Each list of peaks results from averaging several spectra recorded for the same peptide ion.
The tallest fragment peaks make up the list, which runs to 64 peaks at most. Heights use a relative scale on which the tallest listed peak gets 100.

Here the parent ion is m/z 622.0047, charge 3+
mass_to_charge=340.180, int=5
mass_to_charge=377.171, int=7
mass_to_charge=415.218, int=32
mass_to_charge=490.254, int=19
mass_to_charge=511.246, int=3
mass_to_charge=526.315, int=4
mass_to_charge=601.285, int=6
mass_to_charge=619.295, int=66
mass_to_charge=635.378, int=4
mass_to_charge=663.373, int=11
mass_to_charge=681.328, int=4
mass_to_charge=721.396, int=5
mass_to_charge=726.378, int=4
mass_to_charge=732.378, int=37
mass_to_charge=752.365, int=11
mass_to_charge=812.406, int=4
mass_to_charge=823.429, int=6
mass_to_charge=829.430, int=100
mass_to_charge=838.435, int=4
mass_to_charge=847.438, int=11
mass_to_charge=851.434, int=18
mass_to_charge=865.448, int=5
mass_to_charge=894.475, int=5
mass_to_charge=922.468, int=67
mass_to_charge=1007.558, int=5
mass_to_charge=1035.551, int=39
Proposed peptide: AVEILHGMAIPIELSDR
Est. probability: 99%
Chemical formula: C82H138N22O25S
Matched intensity: 94%
Backbone bonds with an ion: 11 of 16
Residues whose order the peaks leave open: A1-V2, E3-I4, G7-M8, S15-R17
Peak annotations:
829.430 y7
922.468 b9
619.295 y5
1035.551 b10
732.378 y6
415.218 y7^2
490.254 y4
851.434 b8
847.438 y15^2
663.373 b6
377.171 y3
823.429 a8
601.285 y5-H2O
1007.558 a10
340.180 int(PIE)
894.475 a9
812.406 y7-NH3
838.435 y15-H2O^2
526.315 b5
635.378 a6
726.378 y13^2

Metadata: Sampled organism(s): Zea mays. Acquired with CID fragmentation.